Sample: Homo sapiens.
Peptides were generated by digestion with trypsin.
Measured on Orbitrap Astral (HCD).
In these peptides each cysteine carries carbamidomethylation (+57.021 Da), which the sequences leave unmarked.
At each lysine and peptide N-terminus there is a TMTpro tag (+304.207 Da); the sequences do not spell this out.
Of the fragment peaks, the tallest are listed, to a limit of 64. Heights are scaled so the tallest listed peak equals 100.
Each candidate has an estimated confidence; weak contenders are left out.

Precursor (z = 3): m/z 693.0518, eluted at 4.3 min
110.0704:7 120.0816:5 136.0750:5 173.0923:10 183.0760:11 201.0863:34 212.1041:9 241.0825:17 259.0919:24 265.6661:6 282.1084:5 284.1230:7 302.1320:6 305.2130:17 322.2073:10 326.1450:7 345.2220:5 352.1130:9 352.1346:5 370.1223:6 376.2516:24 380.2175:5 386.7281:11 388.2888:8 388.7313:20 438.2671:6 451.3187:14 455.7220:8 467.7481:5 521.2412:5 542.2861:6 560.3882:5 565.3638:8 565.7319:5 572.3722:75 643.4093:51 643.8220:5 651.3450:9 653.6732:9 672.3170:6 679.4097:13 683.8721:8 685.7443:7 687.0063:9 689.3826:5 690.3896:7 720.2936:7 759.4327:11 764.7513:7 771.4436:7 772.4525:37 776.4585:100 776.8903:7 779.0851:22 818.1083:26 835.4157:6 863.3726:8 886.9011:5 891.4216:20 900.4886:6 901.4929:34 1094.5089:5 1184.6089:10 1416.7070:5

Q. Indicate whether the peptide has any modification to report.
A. Nope.

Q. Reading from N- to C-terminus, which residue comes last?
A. Lysine, symbol K.

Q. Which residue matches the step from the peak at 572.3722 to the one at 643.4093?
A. The spacing of 71.0371 matches alanine (A), whose residue mass is 71.0371.

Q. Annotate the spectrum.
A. 451.3187 (y1), 565.3638 (y2), 679.4097 (y3), 776.4585 (y4), 388.7313 (y4++), 438.2671 (y5++), 376.2516 (b1), 572.3722 (b3), 643.4093 (b4), 772.4525 (b5), 901.4929 (b6), 759.4327 (y4-NH3), 380.2175 (y4-NH3++), 1184.6089 (b9-H2O), 173.0923 (internal AT), 183.0760 (internal AE-H2O), 201.0863 (internal AE), 212.1041 (internal PN), 241.0825 (internal EE-H2O), 259.0919 (internal EE), 284.1230 (internal EAT-H2O), 302.1320 (internal EAT), 326.1450 (internal PNN), 305.2130 (cleaved tag)

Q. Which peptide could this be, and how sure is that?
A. APVAEEEATVPNNK
Reliability: almost certain, 99%
Next best: none found

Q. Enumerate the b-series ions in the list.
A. b1, b3, b4, b5 and b6.